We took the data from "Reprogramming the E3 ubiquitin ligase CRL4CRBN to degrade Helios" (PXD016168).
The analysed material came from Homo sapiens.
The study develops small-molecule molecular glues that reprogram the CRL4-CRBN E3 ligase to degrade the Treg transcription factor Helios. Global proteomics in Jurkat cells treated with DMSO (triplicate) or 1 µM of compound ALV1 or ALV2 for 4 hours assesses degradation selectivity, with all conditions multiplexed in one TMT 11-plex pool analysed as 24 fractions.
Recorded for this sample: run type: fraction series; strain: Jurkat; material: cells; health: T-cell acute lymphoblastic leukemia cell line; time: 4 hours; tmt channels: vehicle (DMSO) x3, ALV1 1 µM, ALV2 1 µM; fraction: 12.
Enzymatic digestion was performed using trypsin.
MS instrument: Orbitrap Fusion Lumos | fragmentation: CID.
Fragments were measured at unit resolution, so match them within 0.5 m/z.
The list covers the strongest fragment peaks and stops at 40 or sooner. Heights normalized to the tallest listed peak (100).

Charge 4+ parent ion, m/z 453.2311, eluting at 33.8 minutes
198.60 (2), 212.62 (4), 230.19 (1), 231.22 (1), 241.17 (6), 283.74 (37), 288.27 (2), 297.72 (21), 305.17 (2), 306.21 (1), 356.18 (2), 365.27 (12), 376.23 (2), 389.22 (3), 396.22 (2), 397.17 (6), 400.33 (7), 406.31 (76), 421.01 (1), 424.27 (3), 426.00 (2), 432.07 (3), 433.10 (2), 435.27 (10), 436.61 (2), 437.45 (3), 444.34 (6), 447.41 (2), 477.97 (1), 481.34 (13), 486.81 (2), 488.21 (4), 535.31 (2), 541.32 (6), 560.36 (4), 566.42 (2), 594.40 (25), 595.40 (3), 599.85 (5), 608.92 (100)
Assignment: (+229.16)-GHGIPFQDGHSC(+57.02)LR - 99%
Modifications: a TMT 6/10/11-plex tag on the N-terminus and carbamidomethylation on C12 | Elemental formula: C75[13C]4H121N24[15N]O22S | Calculated mass: 1808.8943 Da | Matched intensity: 69% | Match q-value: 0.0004 | From protein: Twinkle mtDNA helicase (TWNK, Q96RR1) | Protein's organism: Homo sapiens | Neutral mass: 1808.895 Da
Assignments:
  608.92 y_10++
  406.31 y_10+++ or b_2-H2O+
  594.40 b_4+
  297.72 b_4++
  481.34 b_3+
  365.27 y_6++
  541.32 b_8++
  560.36 y_9++
  595.40 b_4+ iso1
  424.27 b_2+
  535.31 y_4+
  396.22 a_2+